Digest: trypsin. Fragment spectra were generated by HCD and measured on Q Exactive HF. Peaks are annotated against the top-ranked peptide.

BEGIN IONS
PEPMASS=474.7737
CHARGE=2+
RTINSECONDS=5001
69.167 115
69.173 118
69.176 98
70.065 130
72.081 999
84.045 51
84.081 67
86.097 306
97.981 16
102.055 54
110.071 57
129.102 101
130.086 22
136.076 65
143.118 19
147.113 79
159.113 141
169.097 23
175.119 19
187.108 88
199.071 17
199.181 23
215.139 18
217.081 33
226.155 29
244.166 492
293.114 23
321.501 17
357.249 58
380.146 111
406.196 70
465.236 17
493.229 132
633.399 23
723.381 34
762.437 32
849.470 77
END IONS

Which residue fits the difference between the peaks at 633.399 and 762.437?
Measured gap 129.038 versus residue mass 129.043: a match to glutamate (E).

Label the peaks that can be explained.
imm(P)	70.07
imm(V)	72.08
imm(E-H2O)	84.05
imm(K-NH3)	84.08
imm(L/I)	86.10
imm(E)	102.06
y1-H2O	129.10
y1-NH3	130.09
imm(Y)	136.08
y1	147.11
a2	159.11
b2-H2O	169.10
b2	187.11
SE-H2O internal	199.07
SE internal	217.08
y2-H2O	226.16
y2	244.17
EY internal	293.11
y3	357.25
SEY internal	380.15
EYL internal	406.20
SEYL internal	493.23
y5	633.40
y6	762.44
y7	849.47

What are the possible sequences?
VSEYLIPK
P(correct): 99%
Competing matches: none close

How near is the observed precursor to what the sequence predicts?
Since the calculated m/z is 474.7737, the error works out to +0.1 ppm.

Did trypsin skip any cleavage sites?
No site was missed.

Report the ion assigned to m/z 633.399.
Peak m/z 633.399 -> y5: the last 5 residues (YLIPK), charge 1+.

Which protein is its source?
Transthyretin-like protein 15 (ttr-15, Q22288), residues 98 to 105.